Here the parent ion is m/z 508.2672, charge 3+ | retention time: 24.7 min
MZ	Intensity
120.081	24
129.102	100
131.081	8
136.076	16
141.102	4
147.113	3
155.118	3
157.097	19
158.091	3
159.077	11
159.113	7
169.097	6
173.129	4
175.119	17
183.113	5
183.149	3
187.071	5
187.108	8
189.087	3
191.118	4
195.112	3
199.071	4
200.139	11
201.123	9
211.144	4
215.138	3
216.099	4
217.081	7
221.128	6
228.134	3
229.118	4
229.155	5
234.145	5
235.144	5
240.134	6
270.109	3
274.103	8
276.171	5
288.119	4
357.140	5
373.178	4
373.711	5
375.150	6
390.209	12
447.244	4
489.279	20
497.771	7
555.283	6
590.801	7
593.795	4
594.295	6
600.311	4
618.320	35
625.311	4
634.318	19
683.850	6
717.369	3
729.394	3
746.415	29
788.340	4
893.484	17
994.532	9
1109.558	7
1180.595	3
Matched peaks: {"y1+": 175.119, "y3+": 390.209, "y4+": 489.279, "y5+": 618.320, "y6+": 746.415, "y6++": 373.711, "y7+": 893.484, "y7++": 447.244, "y8+": 994.532, "y8++": 497.771, "y9+": 1109.558, "y9++": 555.283, "y10+": 1180.595, "y10++": 590.801, "y11++": 634.318, "y12++": 683.850, "b2+": 157.097, "y1-NH3+": 158.091, "y5-H2O+": 600.311, "y6-NH3+": 729.394, "y11-H2O++": 625.311, "a2+": 129.102, "internal-SA-CO": 131.081, "internal-SA": 159.077, "internal-VS-CO": 159.113, "internal-VS-H2O": 169.097, "internal-AD": 187.071, "internal-VS": 187.108, "internal-DT-CO": 189.087, "internal-DT-H2O": 199.071, "internal-EV-CO": 201.123, "internal-SQ": 216.099, "internal-DT": 217.081, "internal-EV": 229.118, "internal-ADT-H2O": 270.109, "internal-SAD": 274.103, "internal-FK": 276.171, "internal-ADT": 288.119, "internal-SADT": 375.150, "F immonium": 120.081}
ID: GVVSADTFKEVSQR
Estimated probability: 99%
Mods: none | Monoisotopic mass: 1521.7787 Da | Mass error: +0.7 ppm | Bond coverage: 11 of 13 | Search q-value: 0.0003 | Neutral mass: 1521.780 Da

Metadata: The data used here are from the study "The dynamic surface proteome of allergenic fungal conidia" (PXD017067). Cleaved with trypsin. Mass spectrometer used: Q Exactive.